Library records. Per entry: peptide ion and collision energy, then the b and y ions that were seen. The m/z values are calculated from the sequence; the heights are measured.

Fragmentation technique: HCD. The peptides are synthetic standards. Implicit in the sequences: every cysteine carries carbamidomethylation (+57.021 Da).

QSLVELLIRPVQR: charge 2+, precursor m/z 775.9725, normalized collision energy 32
175.119 100 y_1
216.098 34 b_2
329.182 40 b_3
428.250 10 b_4
441.288 6 y_7 2+
497.830 90 y_8 2+
499.299 71 y_4
557.293 11 b_5
611.885 13 y_10 2+
655.400 10 y_5
668.427 18 y_11 2+
670.377 14 b_6
711.943 22 y_12 2+
768.484 9 y_6
783.461 11 b_7
881.568 8 y_7
994.652 11 y_8
1052.646 27 b_9
1123.695 15 y_9
1222.763 9 y_10
1376.826 42 b_12

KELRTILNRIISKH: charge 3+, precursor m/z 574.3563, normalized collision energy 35
156.077 100 y_1
258.145 1 b_2
284.172 1 y_2
371.204 1 y_3
484.288 1 y_4
527.330 1 b_4
562.849 5 b_9 2+
597.372 2 y_5
597.870 1 y_10 2+
619.391 2 b_10 2+
675.920 3 y_11 2+
675.933 3 b_11 2+
719.449 7 b_12 2+
732.462 3 y_12 2+
753.473 1 y_6
783.496 97 b_13 2+
796.983 1 y_13 2+

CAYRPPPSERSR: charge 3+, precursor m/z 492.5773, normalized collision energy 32
175.119 8 y_1
209.630 22 y_3 2+
232.075 25 b_2
262.151 4 y_2
274.151 4 y_4 2+
276.123 17 b_4 2+
324.650 32 b_5 2+
366.193 6 y_6 2+
373.176 3 b_6 2+
395.138 7 b_3
414.720 20 y_7 2+
418.252 2 y_3
421.703 3 b_7 2+
463.246 100 y_8 2+
541.297 4 y_9 2+
551.240 26 b_4
607.790 8 b_10 2+
622.828 20 y_10 2+
634.327 5 y_5
648.292 4 b_5
651.306 6 b_11 2+
658.347 9 y_11 2+
731.379 10 y_6
828.432 3 y_7
925.485 4 y_8
1058.472 7 b_9

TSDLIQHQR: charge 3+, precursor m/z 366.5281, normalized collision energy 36
175.119 45 y_1
189.087 5 b_2
220.622 8 y_3 2+
284.651 2 y_4 2+
303.178 38 y_2
304.114 6 b_3
341.193 6 y_5 2+
397.735 1 y_6 2+
440.236 65 y_3
568.295 100 y_4
681.379 53 y_5
794.463 9 y_6
909.490 2 y_7

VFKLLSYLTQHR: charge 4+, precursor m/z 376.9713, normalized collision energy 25
156.593 2 y_2 2+
175.119 18 y_1
247.144 6 b_2
271.146 24 y_4 2+
312.178 28 y_2
327.688 30 y_5 2+
409.219 21 y_6 2+
420.247 25 y_10 3+
440.236 37 y_3
452.735 43 y_7 2+
469.270 74 y_11 3+
488.323 11 b_4
509.277 35 y_8 2+
541.284 100 y_4
565.819 63 y_9 2+
629.867 16 y_10 2+
654.368 43 y_5
817.432 10 y_6
904.464 25 y_7

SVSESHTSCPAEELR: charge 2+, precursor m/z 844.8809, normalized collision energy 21
288.203 51 y_2
417.246 17 y_3
600.277 21 y_10 2+
627.273 40 b_6
643.793 47 y_11 2+
714.378 62 y_6
728.321 64 b_7
751.831 100 y_13 2+
815.353 36 b_8
874.409 52 y_7
961.441 70 y_8
975.384 47 b_9
1062.488 75 y_9
1199.547 17 y_10
1286.579 12 y_11

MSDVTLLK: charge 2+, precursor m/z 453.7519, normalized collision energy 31
147.113 17 y_1
219.080 14 b_2
260.197 25 y_2
334.107 9 b_3
373.281 15 y_3
474.329 23 y_4
573.397 20 y_5
688.424 39 y_6
775.456 100 y_7

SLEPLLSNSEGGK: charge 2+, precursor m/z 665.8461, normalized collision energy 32
147.113 3 y_1
201.123 62 b_2
204.134 2 y_2
261.156 9 y_3
330.166 11 b_3
390.198 3 y_4
396.198 1 y_8 2+
427.219 2 b_4
452.740 1 y_9 2+
477.230 7 y_5
501.267 59 y_10 2+
540.303 3 b_5
565.788 1 y_11 2+
591.273 13 y_6
653.387 1 b_6
678.305 63 y_7
791.389 57 y_8
904.473 19 y_9
1001.526 100 y_10
1130.569 10 y_11

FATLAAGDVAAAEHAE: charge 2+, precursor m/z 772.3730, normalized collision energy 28
148.060 1 y_1
219.113 51 b_2
320.160 88 b_3
356.156 50 y_3
433.245 19 b_4
485.199 20 y_4
504.282 27 b_5
520.736 1 y_11 2+
556.236 33 y_5
575.319 11 b_6
612.796 4 y_13 2+
627.273 32 y_6
632.340 3 b_7
663.320 4 y_14 2+
663.328 4 b_14 2+
698.310 43 y_7
698.839 1 y_15 2+
698.846 1 b_15 2+
747.367 5 b_8
797.379 22 y_8
846.436 3 b_9
912.406 18 y_9
917.473 2 b_10
969.427 98 y_10
988.510 1 b_11
1040.464 100 y_11
1111.501 82 y_12
1224.585 17 y_13
1325.633 10 y_14
1325.648 10 b_14
1396.670 1 y_15
1396.686 1 b_15

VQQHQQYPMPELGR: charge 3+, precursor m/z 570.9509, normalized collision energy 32
175.119 9 y_1
228.134 2 b_2
232.140 1 y_2
286.164 11 y_5 2+
311.159 1 b_5 2+
345.224 9 y_3
356.193 2 b_3
375.188 3 b_6 2+
400.210 3 y_7 2+
456.720 3 b_7 2+
474.267 4 y_4
481.742 1 y_8 2+
493.252 1 b_4
571.320 100 y_5
621.310 3 b_5
678.330 1 y_11 2+
702.360 7 y_6
740.356 1 b_12 2+
749.369 7 b_6
799.413 42 y_7
912.432 7 b_7
962.476 2 y_8
1090.535 1 y_9
1140.526 1 b_9

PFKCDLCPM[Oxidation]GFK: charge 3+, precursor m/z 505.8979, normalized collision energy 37
147.113 34 y_1
245.128 19 b_2
267.131 2 b_4 2+
294.181 16 y_2
298.149 16 y_5 2+
324.644 38 b_5 2+
351.203 48 y_3
373.223 14 b_3
381.186 8 b_6 2+
461.202 8 b_7 2+
498.238 20 y_4
533.254 19 b_4
595.291 100 y_5
648.281 38 b_5
755.321 20 y_6
761.365 15 b_6
868.406 3 y_7
921.396 6 b_7
983.432 3 y_8
1143.463 9 y_9

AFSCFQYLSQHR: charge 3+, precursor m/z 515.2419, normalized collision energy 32
175.119 27 y_1
219.113 28 b_2
264.138 5 y_4 2+
306.145 4 b_3
312.178 23 y_2
320.680 5 y_5 2+
402.212 6 y_6 2+
440.236 19 y_3
466.175 2 b_4
466.241 6 y_7 2+
527.268 100 y_4
539.775 24 y_8 2+
613.244 1 b_5
619.790 18 y_9 2+
640.353 67 y_5
663.306 64 y_10 2+
736.841 7 y_11 2+
741.302 2 b_6
803.416 81 y_6
931.474 42 y_7
1078.543 37 y_8

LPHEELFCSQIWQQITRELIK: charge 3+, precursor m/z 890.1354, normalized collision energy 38
147.113 82 y_1
211.144 16 b_2
260.197 47 y_2
348.203 37 b_3
373.281 12 y_3
477.246 18 b_4
513.739 9 b_8 2+
606.288 52 b_5
657.880 8 y_10 2+
719.372 30 b_6
759.472 50 y_6
866.441 37 b_7
872.556 51 y_7
1000.615 85 y_8
1026.471 20 b_8
1032.059 12 y_16 2+
1128.674 69 y_9
1148.563 10 b_18 2+
1161.102 13 y_18 2+
1241.562 32 b_10
1314.753 100 y_10
1354.646 12 b_11
1427.837 26 y_11
1555.896 10 y_12
1642.927 9 y_13